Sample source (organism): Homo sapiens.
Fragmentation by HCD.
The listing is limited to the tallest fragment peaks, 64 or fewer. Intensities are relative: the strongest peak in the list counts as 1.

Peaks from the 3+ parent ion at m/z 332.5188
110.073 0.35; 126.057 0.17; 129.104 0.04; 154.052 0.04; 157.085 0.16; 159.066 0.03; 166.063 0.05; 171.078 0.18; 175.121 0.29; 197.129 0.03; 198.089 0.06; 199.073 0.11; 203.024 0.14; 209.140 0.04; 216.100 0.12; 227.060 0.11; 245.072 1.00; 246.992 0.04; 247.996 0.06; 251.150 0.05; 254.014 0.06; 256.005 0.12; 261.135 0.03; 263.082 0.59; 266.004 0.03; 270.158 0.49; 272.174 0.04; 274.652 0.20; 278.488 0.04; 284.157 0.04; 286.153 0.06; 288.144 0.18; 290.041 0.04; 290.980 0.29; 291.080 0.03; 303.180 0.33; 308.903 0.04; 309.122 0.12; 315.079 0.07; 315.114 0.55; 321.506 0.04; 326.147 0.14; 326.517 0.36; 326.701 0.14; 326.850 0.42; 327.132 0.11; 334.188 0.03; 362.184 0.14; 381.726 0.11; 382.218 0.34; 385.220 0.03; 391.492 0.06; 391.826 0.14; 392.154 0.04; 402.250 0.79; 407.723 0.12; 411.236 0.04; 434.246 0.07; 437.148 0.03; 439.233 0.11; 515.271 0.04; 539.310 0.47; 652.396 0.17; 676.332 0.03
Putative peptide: QSQIHVQR
Probability: 99%
Modifications: none
Molecular formula: C41H70N16O13
Error: +3.8 ppm
Intensity explained: 48%
Protein match: Fc receptor-like protein 2 (FCRL2, Q96LA5)
Protein positions: 192-199
Neutral mass: 994.535 Da
Marked peaks:
175.121 → y1
303.180 → y2
402.250 → y3
539.310 → y4
270.158 → y4++
652.396 → y5
326.701 → y5++
434.246 → y7++
216.100 → b2
286.153 → y2-NH3
385.220 → y3-NH3
382.218 → y6-NH3++
198.089 → b2-H2O
199.073 → b2-NH3
326.147 → b3-H2O
327.132 → b3-NH3
439.233 → b4-H2O
326.517 → prec-H2O+++
251.150 → int. IH
110.073 → H immonium
326.850 → prec-H2O+++ isotope